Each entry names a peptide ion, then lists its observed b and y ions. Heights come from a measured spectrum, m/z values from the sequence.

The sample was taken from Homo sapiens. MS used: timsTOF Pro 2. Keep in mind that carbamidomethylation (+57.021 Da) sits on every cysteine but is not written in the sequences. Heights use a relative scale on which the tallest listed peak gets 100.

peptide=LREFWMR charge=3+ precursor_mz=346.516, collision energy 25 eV
306.159 | 62 [y2]
399.235 | 86 [b3]
462.729 | 100 [y6 2+]
492.239 | 80 [y3]
546.303 | 52 [b4]
768.350 | 59 [y5]

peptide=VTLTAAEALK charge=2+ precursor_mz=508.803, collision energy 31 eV
201.123 | 17 [b2]
314.207 | 14 [b3]
331.234 | 22 [y3]
415.255 | 14 [b4]
816.483 | 100 [y8]
917.530 | 35 [y9]

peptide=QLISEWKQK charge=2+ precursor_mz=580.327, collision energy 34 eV
242.150 | 83 [b2]
275.171 | 9 [y2]
571.309 | 100 [b5]
718.388 | 80 [y5]
918.504 | 41 [y7]
1031.588 | 57 [y8]

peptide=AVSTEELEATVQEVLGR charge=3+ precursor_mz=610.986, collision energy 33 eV
444.293 | 63 [y4]
573.336 | 76 [y5]
701.394 | 100 [y6]
730.362 | 52 [b7]
800.462 | 52 [y7]
859.404 | 31 [b8]
901.510 | 17 [y8]
972.547 | 57 [y9]
1101.590 | 42 [y10]

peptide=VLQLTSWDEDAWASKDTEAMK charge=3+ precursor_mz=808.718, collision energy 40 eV
278.153 | 58 [y2]
341.218 | 56 [b3]
349.190 | 44 [y3]
454.302 | 100 [b4]
555.350 | 22 [b5]
579.281 | 35 [y5]
694.308 | 48 [y6]
741.332 | 34 [y13 2+]
798.846 | 35 [y14 2+]
822.403 | 31 [y7]
891.886 | 50 [y15 2+]
909.435 | 41 [y8]
923.436 | 31 [b16 2+]
935.402 | 62 [y16 2+]
943.488 | 25 [b8]
980.472 | 22 [y9]
985.925 | 53 [y17 2+]
1042.468 | 51 [y18 2+]
1072.531 | 32 [b9]
1106.497 | 43 [y19 2+]
1163.039 | 19 [y20 2+]
1166.551 | 26 [y10]
1258.595 | 36 [b11]
1352.615 | 6 [y12]

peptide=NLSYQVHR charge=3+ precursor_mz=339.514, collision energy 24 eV
312.178 | 46 [y2]
395.204 | 67 [y6 2+]
411.246 | 48 [y3]
539.305 | 100 [y4]
702.368 | 70 [y5]
789.400 | 39 [y6]

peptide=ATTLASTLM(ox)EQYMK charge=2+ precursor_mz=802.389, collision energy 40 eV
274.140 | 66 [b3]
387.224 | 77 [b4]
458.261 | 64 [b5]
545.293 | 100 [b6]
569.275 | 50 [y4]
698.318 | 70 [y5]
845.353 | 54 [y6]
906.460 | 53 [b9]
958.437 | 17 [y7]
1146.517 | 25 [y9]
1163.561 | 30 [b11]
1217.554 | 38 [y10]
1326.625 | 54 [b12]
1330.638 | 32 [y11]

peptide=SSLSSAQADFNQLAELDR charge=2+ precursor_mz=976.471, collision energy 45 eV
288.155 | 11 [b3]
290.146 | 9 [y2]
375.187 | 48 [b4]
403.230 | 59 [y3]
462.219 | 25 [b5]
532.273 | 63 [y4]
533.257 | 34 [b6]
603.310 | 100 [y5]
661.315 | 30 [b7]
716.394 | 57 [y6]
732.352 | 60 [b8]
844.452 | 26 [y7]
847.379 | 29 [b9]
958.495 | 40 [y8]
994.448 | 12 [b10]
1105.564 | 29 [y9]
1108.491 | 6 [b11]
1220.591 | 57 [y10]
1236.549 | 15 [b12]
1291.628 | 51 [y11]
1349.633 | 12 [b13]
1419.686 | 16 [y12]
1420.670 | 18 [b14]
1490.723 | 13 [y13]
1549.713 | 4 [b15]
1577.755 | 7 [y14]
1662.797 | 4 [b16]
1664.787 | 5 [y15]

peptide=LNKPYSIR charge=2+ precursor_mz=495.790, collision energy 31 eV
228.134 | 19 [b2]
375.235 | 14 [y3]
538.298 | 26 [y4]
635.351 | 100 [y5]
763.446 | 37 [y6]
877.489 | 24 [y7]

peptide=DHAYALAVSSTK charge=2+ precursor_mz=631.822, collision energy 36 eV
253.093 | 55 [b2]
324.130 | 100 [b3]
422.225 | 93 [y4]
487.194 | 54 [b4]
521.293 | 66 [y5]
558.231 | 33 [b5]
671.315 | 35 [b6]
705.414 | 43 [y7]
742.352 | 41 [b7]
776.451 | 56 [y8]
939.515 | 66 [y9]
1010.552 | 61 [y10]

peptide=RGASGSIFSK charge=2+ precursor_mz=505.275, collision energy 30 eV
234.145 | 79 [y2]
516.253 | 100 [b6]
629.337 | 63 [b7]
776.405 | 59 [b8]
863.437 | 8 [b9]